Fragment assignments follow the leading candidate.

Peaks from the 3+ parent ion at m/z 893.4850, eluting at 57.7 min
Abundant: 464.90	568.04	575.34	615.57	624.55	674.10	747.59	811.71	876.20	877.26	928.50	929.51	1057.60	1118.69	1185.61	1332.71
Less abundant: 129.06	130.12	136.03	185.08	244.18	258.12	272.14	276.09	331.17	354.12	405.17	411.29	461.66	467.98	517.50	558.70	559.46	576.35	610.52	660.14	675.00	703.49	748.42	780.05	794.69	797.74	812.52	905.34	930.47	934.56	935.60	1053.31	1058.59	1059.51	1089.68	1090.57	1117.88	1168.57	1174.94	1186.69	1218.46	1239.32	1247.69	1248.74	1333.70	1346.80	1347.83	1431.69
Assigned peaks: [(244.18, "y2 +PK"), (331.17, "y3 +S"), (575.34, "y5 +PF"), (703.49, "y6 +Q"), (928.50, "y9 +PGA"), (464.90, "y9^2"), (1057.60, "y10 +E"), (1185.61, "y11 +Q"), (1332.71, "y12 +F"), (1431.69, "y13 +V"), (411.29, "b7^2"), (934.56, "b8 +I"), (467.98, "b8^2"), (517.50, "b9^2 +V"), (568.04, "b10^2 +T"), (1247.69, "b11 +I"), (624.55, "b11^2"), (1346.80, "b12 +V"), (674.10, "b12^2"), (747.59, "b13^2 +F"), (811.71, "b14^2 +Q"), (876.20, "b15^2 +E"), (1174.94, "b21^2"), (1218.46, "b22^2 +S"), (129.06, "y1-H2O"), (1168.57, "y11-NH3"), (405.17, "b3-NH3"), (615.57, "b11-H2O^2"), (576.35, "y5+i"), (1058.59, "y10+i"), (1186.69, "y11+i"), (1248.74, "b11+i"), (1333.70, "y12+i"), (1347.83, "b12+i")]
Best match: KRHIGNDIVTIVFQEPGAQPFSPK (99%)
Modified residues: none
Formula: C122H192N34O34
Precursor mass error: -0.3 ppm
Share of listed intensity explained: 68%
Cleavages seen: 13 of 23
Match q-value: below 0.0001

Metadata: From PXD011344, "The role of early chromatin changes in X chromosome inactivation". Taxon: Mus musculus. For digestion, trypsin was used. Fragmentation: HCD; instrument: Orbitrap Fusion. Fragment tolerance: 0.5 m/z.